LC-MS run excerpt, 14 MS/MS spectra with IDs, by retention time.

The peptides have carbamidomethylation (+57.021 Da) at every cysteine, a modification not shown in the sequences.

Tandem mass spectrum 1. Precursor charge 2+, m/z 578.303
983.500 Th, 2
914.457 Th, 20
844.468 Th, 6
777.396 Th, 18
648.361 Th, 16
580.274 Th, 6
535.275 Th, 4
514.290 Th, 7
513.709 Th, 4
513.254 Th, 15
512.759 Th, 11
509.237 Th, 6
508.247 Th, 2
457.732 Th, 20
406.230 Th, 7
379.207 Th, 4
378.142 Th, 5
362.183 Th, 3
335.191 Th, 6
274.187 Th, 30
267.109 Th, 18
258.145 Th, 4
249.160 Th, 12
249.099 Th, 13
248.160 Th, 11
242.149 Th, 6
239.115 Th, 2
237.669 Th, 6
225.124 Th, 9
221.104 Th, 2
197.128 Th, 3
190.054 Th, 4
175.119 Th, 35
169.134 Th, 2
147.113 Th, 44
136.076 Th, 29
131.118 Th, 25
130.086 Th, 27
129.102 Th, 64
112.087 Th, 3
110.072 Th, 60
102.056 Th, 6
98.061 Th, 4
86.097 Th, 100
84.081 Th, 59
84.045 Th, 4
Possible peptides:
* IQHELEASTK 0.99
Bonds covered: 8 of 9
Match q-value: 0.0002
Residues whose order the peaks leave open: I1-Q2
Assignments: 84.05 (imm. E-H2O), 84.08 (imm. K-NH3), 86.10 (imm. L/I), 102.06 (imm. E), 110.07 (imm. H), 129.10 (y1-H2O), 130.09 (y1-NH3), 147.11 (y1), 225.12 (b2-NH3), 239.12 (internal HE-CO), 242.15 (b2), 248.16 (y2), 249.10 (internal HE-H2O), 267.11 (internal HE), 335.19 (y3), 362.18 (b3-NH3), 379.21 (b3), 406.23 (y4), 457.73 (y8²⁺), 508.25 (b4), 509.24 (internal HELE), 512.76 (y9-H2O²⁺), 513.25 (y9-NH3²⁺), 535.28 (y5), 648.36 (y6), 777.40 (y7), 914.46 (y8)

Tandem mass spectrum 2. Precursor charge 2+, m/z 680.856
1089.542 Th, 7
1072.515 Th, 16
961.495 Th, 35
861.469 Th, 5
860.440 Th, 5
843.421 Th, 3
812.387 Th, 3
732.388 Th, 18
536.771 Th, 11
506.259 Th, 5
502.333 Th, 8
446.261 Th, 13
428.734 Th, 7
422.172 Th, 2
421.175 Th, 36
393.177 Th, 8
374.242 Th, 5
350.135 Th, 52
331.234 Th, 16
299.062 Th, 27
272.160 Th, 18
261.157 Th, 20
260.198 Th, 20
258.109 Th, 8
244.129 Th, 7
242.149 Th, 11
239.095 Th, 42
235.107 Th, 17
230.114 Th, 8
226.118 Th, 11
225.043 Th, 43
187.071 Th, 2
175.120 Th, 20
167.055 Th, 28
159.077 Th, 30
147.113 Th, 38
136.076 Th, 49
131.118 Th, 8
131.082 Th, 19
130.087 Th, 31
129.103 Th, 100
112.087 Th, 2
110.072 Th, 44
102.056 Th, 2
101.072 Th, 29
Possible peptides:
* SAIQTQDDKLNK 0.99
Bonds covered: 9 of 11
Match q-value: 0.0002
Residues whose order the peaks leave open: S1-A2
Assignments: 101.07 (imm. Q), 129.10 (y1-H2O), 130.09 (y1-NH3), 131.08 (a2), 147.11 (y1), 159.08 (b2), 244.13 (y2-NH3), 261.16 (y2), 272.16 (b3), 374.24 (y3), 502.33 (y4), 536.77 (y9-NH3²⁺), 732.39 (y6), 843.42 (y7-NH3), 860.44 (y7), 961.50 (y8), 1072.52 (y9-NH3), 1089.54 (y9)

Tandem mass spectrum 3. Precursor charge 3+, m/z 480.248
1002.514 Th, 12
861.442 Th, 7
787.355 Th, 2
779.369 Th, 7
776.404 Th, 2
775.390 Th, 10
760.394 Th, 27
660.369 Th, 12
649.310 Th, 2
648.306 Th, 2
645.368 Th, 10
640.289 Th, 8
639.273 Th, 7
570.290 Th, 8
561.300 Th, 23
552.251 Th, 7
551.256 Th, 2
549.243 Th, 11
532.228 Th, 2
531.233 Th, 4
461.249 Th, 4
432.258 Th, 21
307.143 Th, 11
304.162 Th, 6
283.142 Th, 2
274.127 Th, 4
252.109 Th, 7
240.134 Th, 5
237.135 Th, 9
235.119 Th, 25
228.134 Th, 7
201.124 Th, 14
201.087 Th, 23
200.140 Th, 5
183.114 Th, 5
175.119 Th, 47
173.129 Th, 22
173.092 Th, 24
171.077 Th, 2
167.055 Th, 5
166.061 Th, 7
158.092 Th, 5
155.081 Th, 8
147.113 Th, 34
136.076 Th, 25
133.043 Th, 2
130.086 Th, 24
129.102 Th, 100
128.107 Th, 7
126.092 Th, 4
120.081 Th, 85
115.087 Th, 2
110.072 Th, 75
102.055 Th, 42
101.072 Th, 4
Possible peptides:
* AEVHNLDVEKER 0.99
Bonds covered: 10 of 11
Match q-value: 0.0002
Residues whose order the peaks leave open: A1-E2
Assignments: 102.06 (imm. E), 110.07 (imm. H), 158.09 (y1-NH3), 173.09 (a2), 175.12 (y1), 201.09 (b2), 304.16 (y2), 432.26 (y3), 551.26 (b5), 561.30 (y4), 570.29 (y9²⁺), 660.37 (y5), 775.39 (y6), 779.37 (b7), 1002.51 (y8)

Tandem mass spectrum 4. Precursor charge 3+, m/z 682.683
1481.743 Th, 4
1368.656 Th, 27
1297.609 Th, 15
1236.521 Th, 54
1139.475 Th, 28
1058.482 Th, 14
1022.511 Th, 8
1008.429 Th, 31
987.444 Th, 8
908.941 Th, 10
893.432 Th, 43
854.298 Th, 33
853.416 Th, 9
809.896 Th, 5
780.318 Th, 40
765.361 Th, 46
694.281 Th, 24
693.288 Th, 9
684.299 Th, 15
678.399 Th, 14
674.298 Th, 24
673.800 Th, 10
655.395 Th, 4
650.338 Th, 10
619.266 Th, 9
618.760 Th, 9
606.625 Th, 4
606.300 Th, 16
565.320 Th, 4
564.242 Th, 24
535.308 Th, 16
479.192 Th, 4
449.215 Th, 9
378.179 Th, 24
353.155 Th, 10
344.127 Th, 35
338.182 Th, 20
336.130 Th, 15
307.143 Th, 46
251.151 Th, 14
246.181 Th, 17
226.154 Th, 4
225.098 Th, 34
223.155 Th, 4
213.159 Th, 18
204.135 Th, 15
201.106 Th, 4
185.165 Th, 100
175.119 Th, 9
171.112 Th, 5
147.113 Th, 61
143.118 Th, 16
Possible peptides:
* LVQSHLASSTEKDDSTTVK 0.99
Bonds covered: 12 of 18
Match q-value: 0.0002
From protein: Rab escort protein 1 (REP, Q8LLD4)
Residues whose order the peaks leave open: L1-V2, S8-T10, E11-K12, S15-T17
Assignments: 147.11 (y1), 185.17 (a2), 213.16 (b2), 246.18 (y2), 338.18 (internal SHL), 353.16 (internal QSH), 535.31 (y5), 565.32 (b5), 650.34 (y6), 678.40 (b6), 765.36 (y7), 809.90 (y15²⁺), 853.42 (y16²⁺), 908.94 (y17-NH3²⁺), 1022.51 (y9), 1297.61 (y12), 1368.66 (y13), 1481.74 (y14)

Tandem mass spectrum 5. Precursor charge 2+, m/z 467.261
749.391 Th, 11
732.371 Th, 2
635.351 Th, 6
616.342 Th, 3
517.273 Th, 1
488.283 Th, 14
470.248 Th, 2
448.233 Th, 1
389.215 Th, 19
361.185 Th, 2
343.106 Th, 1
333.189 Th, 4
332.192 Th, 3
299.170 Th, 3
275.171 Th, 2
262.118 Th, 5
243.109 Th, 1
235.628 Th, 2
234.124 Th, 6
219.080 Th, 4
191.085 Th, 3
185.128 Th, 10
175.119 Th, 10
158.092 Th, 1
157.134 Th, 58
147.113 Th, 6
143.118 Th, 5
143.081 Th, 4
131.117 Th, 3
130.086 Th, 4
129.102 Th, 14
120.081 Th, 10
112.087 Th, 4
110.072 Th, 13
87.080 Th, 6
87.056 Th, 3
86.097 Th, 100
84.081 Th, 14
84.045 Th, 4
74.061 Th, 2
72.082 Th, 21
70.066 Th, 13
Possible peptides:
* AINFVGGGAK 0.99
Bonds covered: 7 of 9
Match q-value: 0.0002
Residues whose order the peaks leave open: A1-I2, G8-A9
Assignments: 72.08 (imm. V), 84.08 (imm. K-NH3), 86.10 (imm. L/I), 87.06 (imm. N), 120.08 (imm. F), 129.10 (y1-H2O), 130.09 (y1-NH3), 147.11 (y1), 157.13 (a2), 185.13 (b2), 234.12 (internal NF-CO), 243.11 (internal GGGA), 262.12 (internal NF), 275.17 (y3), 299.17 (b3), 332.19 (y4), 361.19 (internal NFV), 389.22 (y5), 488.28 (y6), 635.35 (y7), 732.37 (y8-NH3), 749.39 (y8)

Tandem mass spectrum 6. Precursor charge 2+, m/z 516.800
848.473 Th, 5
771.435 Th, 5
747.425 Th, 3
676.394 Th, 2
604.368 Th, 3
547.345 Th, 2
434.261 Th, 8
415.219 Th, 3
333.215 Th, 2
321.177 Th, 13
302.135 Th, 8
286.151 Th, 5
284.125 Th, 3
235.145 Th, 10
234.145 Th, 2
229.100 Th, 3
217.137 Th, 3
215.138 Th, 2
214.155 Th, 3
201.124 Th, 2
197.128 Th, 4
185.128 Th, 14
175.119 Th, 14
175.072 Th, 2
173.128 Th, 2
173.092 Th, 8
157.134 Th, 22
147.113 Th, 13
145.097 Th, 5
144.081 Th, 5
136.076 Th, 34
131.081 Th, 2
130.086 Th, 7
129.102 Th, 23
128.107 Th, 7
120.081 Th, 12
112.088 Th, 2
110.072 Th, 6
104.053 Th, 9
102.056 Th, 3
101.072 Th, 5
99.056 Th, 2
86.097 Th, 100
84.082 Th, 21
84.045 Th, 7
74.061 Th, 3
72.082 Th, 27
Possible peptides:
* IATAEIISSK 0.99
Bonds covered: 8 of 9
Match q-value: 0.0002
Residues whose order the peaks leave open: I1-A2
Assignments: 74.06 (imm. T), 84.05 (imm. E-H2O), 84.08 (imm. K-NH3), 86.10 (imm. L/I), 102.06 (imm. E), 129.10 (y1-H2O), 130.09 (y1-NH3), 145.10 (internal AT-CO), 147.11 (y1), 157.13 (a2), 173.09 (internal AT), 173.13 (internal IS-CO), 175.07 (internal SS), 185.13 (b2), 201.12 (internal IS), 234.15 (y2), 284.13 (internal TAE-H2O), 302.14 (internal TAE), 321.18 (y3), 415.22 (internal TAEI), 434.26 (y4), 547.35 (y5), 676.39 (y6), 747.43 (y7), 848.47 (y8)

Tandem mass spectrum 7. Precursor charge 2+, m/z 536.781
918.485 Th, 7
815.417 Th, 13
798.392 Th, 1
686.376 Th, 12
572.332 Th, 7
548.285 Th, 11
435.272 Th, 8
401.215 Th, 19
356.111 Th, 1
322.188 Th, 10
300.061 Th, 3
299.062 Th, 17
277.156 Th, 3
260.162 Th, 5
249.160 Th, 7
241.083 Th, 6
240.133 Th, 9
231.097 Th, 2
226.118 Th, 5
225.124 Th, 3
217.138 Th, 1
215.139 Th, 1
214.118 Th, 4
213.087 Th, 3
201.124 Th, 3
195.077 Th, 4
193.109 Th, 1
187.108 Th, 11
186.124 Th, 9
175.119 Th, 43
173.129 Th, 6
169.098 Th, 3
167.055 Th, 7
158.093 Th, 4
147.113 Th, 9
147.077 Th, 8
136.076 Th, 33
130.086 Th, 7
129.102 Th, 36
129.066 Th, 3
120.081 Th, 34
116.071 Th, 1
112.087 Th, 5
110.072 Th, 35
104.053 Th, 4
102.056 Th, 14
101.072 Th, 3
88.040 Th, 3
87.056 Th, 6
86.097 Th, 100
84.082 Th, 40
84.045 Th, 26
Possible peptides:
* GSLENHLFR 0.99
Bonds covered: 6 of 8
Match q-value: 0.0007
Residues whose order the peaks leave open: G1-L3
Assignments: 84.05 (imm. E-H2O), 86.10 (imm. L/I), 87.06 (imm. N), 102.06 (imm. E), 110.07 (imm. H), 112.09 (imm. R-NH3), 120.08 (imm. F), 158.09 (y1-NH3), 173.13 (internal SL-CO), 175.12 (y1), 201.12 (internal SL), 240.13 (b3-H2O), 322.19 (y2), 435.27 (y3), 572.33 (y4), 686.38 (y5), 798.39 (y6-NH3), 815.42 (y6)

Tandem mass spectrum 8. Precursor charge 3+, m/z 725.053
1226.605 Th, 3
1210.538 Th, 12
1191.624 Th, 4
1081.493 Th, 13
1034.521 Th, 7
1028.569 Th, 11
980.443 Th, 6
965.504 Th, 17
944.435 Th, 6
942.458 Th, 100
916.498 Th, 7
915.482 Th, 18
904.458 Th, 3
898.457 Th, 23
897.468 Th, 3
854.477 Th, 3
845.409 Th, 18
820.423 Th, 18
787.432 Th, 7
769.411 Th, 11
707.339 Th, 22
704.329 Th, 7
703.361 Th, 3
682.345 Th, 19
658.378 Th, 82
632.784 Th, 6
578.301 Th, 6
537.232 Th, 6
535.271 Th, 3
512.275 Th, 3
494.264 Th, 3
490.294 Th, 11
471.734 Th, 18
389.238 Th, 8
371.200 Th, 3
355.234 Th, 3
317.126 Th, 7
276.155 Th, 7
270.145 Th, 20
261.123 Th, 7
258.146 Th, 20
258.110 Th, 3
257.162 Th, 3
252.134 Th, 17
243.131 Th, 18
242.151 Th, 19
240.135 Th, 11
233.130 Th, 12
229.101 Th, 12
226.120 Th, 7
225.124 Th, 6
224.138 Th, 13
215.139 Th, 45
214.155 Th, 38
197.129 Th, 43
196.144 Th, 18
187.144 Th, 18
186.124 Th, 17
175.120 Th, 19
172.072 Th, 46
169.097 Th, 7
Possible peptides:
* QLLEQNKQYIQEPATIEK 0.99
Bonds covered: 11 of 17
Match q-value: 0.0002
Residues whose order the peaks leave open: Q1-L2, E4-K7, P13-A14, E17-K18
Assignments: 214.16 (a2), 224.14 (b2-H2O), 225.12 (b2-NH3), 242.15 (b2), 252.13 (internal PAT-H2O), 258.15 (y2-H2O), 270.15 (internal PAT), 276.16 (y2), 355.23 (b3), 389.24 (y3), 490.29 (y4), 512.28 (internal PATIE), 658.38 (y6), 769.41 (y7-H2O), 787.43 (y7), 854.48 (b7), 897.47 (y8-H2O), 898.46 (y8-NH3), 915.48 (y8), 965.50 (b8-NH3), 1028.57 (y9), 1191.62 (y10)

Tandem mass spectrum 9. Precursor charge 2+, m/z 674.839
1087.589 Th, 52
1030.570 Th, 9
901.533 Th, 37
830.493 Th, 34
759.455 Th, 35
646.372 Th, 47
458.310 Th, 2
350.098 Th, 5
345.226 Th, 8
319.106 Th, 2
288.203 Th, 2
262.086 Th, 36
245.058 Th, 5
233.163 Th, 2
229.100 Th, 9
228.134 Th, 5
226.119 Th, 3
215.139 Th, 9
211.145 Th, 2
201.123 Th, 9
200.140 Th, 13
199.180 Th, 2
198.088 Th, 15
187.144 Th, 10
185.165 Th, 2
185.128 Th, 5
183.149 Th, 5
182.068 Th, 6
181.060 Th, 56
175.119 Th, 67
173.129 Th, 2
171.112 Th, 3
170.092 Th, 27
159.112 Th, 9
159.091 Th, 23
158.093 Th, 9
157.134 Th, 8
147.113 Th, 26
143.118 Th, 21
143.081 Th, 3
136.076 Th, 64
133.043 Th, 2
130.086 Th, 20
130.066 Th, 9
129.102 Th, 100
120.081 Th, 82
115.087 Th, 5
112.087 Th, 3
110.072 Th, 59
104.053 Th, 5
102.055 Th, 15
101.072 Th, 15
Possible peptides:
* NM(+15.99)GEAALGMIGIR 0.99
Bonds covered: 10 of 12
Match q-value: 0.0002
Residues whose order the peaks leave open: N1-M2, G8-M9
Assignments: 102.06 (imm. E), 104.05 (imm. M), 112.09 (imm. R-NH3), 158.09 (y1-NH3), 175.12 (y1), 198.09 (b2-CH4SO), 245.06 (b2-NH3), 262.09 (b2), 288.20 (y2), 319.11 (b3), 345.23 (y3), 458.31 (y4), 646.37 (y6), 759.46 (y7), 830.49 (y8), 901.53 (y9), 1030.57 (y10), 1087.59 (y11)

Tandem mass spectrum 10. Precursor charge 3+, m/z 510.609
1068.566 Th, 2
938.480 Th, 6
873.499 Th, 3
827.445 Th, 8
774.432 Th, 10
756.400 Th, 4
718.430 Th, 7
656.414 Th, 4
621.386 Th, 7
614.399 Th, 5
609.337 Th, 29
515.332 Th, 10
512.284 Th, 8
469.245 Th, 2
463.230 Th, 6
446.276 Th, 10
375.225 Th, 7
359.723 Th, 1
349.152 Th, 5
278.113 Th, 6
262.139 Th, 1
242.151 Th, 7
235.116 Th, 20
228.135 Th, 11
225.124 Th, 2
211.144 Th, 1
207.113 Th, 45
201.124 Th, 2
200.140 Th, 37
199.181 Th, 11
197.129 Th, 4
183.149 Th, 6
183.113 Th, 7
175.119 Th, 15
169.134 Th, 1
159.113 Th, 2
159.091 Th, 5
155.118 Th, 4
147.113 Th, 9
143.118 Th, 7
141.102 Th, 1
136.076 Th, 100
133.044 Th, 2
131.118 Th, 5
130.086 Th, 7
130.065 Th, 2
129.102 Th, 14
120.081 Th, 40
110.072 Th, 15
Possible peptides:
* AYNILQAFPHLDK 0.99
Bonds covered: 8 of 12
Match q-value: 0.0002
Residues whose order the peaks leave open: A1-N3, I4-Q6
Assignments: 110.07 (imm. H), 120.08 (imm. F), 129.10 (y1-H2O), 130.09 (y1-NH3), 136.08 (imm. Y), 147.11 (y1), 200.14 (internal NI-CO), 207.11 (a2), 228.14 (internal NI), 242.15 (internal LQ), 262.14 (y2), 278.11 (internal YN), 349.15 (b3), 375.23 (y3), 463.23 (internal PHLD), 469.25 (y8-H2O²⁺), 512.28 (y4), 609.34 (y5), 756.40 (y6), 827.45 (y7), 938.48 (y8-NH3)

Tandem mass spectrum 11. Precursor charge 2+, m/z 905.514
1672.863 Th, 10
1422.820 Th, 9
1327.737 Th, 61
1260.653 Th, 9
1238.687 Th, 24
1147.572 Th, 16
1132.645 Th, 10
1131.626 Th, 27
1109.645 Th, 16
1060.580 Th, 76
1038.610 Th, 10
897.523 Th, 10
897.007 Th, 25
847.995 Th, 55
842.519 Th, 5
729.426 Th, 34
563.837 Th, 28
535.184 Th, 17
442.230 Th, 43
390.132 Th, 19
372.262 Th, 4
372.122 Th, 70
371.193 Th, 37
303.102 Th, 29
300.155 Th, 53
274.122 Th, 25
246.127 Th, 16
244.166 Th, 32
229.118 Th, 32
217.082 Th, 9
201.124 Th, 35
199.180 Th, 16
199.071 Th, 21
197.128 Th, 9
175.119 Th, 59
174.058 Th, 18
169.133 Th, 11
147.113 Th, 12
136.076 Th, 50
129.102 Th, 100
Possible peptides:
* DLAAAIEAGRIPGSVITR 0.99
Bonds covered: 8 of 17
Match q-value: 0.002
Residues whose order the peaks leave open: I6-E7, A8-I11, P12-T17
Assignments: 175.12 (y1), 201.12 (a2), 229.12 (b2), 300.16 (b3), 371.19 (b4), 442.23 (b5), 563.84 (y11²⁺), 729.43 (y7), 848.00 (y17²⁺), 897.01 (p-NH3²⁺), 1038.61 (y10-NH3), 1109.65 (y11-NH3), 1238.69 (y12-NH3)

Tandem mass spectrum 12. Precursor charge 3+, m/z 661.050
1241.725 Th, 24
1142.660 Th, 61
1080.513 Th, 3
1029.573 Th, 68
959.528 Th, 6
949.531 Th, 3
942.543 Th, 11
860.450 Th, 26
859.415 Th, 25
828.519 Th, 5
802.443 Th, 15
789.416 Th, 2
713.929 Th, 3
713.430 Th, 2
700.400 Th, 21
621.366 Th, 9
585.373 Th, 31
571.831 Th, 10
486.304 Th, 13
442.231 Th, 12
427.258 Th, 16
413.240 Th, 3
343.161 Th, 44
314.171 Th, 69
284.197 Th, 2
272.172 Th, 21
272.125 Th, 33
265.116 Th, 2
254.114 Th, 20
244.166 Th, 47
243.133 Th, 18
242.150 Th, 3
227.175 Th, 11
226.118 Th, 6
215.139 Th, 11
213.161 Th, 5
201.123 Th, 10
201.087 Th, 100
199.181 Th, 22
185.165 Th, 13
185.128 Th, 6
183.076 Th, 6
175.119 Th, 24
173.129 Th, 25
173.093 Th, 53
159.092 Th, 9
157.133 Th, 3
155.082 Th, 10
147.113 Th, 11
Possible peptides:
* AELLEALVISNKDVTIPR 0.99
Bonds covered: 13 of 17
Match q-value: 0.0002
Residues whose order the peaks leave open: A1-E2, A6-L7, N11-K12, T15-I16
Assignments: 157.13 (internal AL-CO), 173.09 (a2), 173.13 (internal IS-CO), 175.12 (y1), 183.08 (b2-H2O), 185.13 (internal AL), 185.17 (internal LV-CO), 199.18 (internal LL-CO), 201.09 (b2), 201.12 (internal IS), 213.16 (internal LV), 215.14 (internal TI), 227.18 (internal LL), 243.13 (internal EL), 272.17 (y2), 284.20 (internal ALV), 314.17 (b3), 413.24 (internal EALV), 427.26 (b4), 486.30 (y4), 571.83 (y10²⁺), 585.37 (y5), 621.37 (y11²⁺), 700.40 (y6), 713.43 (y13²⁺), 713.93 (y13²⁺ M+1), 942.54 (y8), 1029.57 (y9), 1142.66 (y10), 1241.73 (y11)

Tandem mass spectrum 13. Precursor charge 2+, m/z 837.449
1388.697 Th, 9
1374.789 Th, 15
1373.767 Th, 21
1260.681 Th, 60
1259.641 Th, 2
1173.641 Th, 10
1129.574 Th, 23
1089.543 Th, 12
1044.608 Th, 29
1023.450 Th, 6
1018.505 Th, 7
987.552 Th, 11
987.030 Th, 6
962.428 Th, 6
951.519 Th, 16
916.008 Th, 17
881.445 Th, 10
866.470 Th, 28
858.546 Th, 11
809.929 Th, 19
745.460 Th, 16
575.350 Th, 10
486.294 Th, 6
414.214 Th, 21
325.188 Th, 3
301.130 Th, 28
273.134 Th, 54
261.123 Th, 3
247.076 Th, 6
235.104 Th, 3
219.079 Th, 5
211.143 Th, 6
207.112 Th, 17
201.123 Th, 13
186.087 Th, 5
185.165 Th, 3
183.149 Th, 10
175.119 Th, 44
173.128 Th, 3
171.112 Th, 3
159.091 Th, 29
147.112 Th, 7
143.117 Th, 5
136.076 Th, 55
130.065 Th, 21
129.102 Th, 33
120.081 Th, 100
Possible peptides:
* NWLSEGEIAVSVITR 0.99
Bonds covered: 8 of 14
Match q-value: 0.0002
Residues whose order the peaks leave open: N1-W2, G6-E7, A9-V10, S11-T14
Assignments: 143.12 (internal AV-CO), 159.09 (imm. W), 171.11 (internal AV), 173.13 (internal LS-CO), 175.12 (y1), 201.12 (internal LS), 273.13 (a2), 301.13 (b2), 414.21 (b3), 575.35 (y5), 745.46 (y7), 858.55 (y8), 1044.61 (y10), 1173.64 (y11), 1260.68 (y12), 1373.77 (y13)

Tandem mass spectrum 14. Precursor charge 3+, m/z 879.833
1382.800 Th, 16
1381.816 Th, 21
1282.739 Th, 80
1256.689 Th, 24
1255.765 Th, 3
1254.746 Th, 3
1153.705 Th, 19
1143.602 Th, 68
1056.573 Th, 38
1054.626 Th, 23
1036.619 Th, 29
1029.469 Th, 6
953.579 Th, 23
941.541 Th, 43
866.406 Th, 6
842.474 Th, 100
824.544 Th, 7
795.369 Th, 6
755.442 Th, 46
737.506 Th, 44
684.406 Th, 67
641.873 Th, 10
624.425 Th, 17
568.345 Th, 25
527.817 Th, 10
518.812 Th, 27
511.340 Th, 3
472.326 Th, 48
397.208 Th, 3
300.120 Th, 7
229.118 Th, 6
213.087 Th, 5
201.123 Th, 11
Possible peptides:
* RILQLLSETVEVLSDVSAPDLALR 0.99
Bonds covered: 16 of 23
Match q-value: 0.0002
Residues whose order the peaks leave open: R1-Q4, P19-D20, L21-R24
Assignments: 201.12 (internal LS), 213.09 (internal PD), 229.12 (internal VE), 397.21 (internal APDL), 472.33 (y4), 511.34 (b4), 518.81 (b9-H2O²⁺), 527.82 (b9²⁺), 568.35 (b10-H2O²⁺), 624.43 (b5), 641.87 (b11²⁺), 684.41 (y6), 737.51 (b6), 755.44 (y7), 824.54 (b7), 842.47 (y8), 941.54 (y9), 953.58 (b8), 1036.62 (b9-H2O), 1054.63 (b9), 1056.57 (y10), 1143.60 (y11), 1153.71 (b10), 1254.75 (a11), 1256.69 (y12), 1282.74 (b11), 1381.82 (b12)

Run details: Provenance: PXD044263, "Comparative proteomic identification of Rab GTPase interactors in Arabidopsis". The biological material was derived from Arabidopsis thaliana. Sample details: strain: Col-0; material: roots; treatment: naphthyl acetic acid; dose: 5 µM; time: 3 days after treatment (17 days growth); medium: 0.3x Murashige and Skoog, 1% sucrose, liquid; extract: anti-GFP co-immunoprecipitation of crosslinked microsomes. The proteins underwent trypsin digestion. Acquisition was done on Q Exactive.